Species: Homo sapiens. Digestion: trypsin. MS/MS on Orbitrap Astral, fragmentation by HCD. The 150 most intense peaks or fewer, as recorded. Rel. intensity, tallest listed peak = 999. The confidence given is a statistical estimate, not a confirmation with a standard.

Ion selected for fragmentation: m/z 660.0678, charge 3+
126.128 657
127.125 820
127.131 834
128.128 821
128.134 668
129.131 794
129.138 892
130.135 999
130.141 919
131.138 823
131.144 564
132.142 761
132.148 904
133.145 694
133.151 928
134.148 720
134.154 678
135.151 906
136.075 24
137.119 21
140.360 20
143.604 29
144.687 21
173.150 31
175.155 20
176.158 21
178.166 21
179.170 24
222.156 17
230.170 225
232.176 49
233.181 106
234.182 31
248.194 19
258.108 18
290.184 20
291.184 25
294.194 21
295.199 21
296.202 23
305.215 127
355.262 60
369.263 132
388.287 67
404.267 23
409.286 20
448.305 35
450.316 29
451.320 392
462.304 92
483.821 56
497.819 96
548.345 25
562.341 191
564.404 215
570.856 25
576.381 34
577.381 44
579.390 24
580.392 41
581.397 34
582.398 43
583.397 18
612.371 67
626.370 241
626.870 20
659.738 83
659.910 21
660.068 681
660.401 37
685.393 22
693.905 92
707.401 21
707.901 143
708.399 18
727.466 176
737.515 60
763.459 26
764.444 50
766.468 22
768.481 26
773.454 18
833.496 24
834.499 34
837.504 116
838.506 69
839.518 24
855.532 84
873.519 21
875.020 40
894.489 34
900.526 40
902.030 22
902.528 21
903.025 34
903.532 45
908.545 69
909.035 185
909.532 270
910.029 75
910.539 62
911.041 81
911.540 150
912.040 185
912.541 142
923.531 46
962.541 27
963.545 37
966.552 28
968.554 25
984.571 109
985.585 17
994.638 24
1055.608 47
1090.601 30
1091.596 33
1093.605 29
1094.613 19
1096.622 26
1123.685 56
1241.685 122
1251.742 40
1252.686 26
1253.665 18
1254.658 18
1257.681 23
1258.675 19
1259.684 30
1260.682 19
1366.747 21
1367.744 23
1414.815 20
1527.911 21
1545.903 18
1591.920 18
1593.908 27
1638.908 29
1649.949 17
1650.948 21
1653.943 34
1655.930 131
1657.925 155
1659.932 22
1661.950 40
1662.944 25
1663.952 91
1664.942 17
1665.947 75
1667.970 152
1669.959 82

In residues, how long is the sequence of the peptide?
Residue count: 8.

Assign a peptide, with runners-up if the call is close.
(+304.21)-K(+304.21)WAEQYLK(+304.21) - near certain, 99%

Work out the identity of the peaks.
tag reporter 126.128, tag reporter 127.125, tag reporter 127.131, tag reporter 128.128, tag reporter 128.134, tag reporter 129.131, tag reporter 129.138, tag reporter 130.135, tag reporter 130.141, tag reporter 131.138, tag reporter 131.144, tag reporter 132.142, tag reporter 132.148, tag reporter 133.145, tag reporter 133.151, tag reporter 134.148, tag reporter 134.154, tag reporter 135.151, immonium Y 136.075, cleaved tag 305.215, b1++ 369.263, y1 451.320, b2++ 462.304, b3++ 497.819, b4++ 562.341, y2 564.404, b5++ 626.370, b5++ isotope 626.870, precursor+++ 660.068, precursor+++ isotope 660.401, b6++ 707.901, b6++ isotope 708.399, y3 727.466, b1 737.515, b7++ 764.444, y4 855.532, y5-H2O 966.552, y5 984.571, b3 994.638, y6 1055.608, b4 1123.685, y7 1241.685, b5 1251.742, b6 1414.815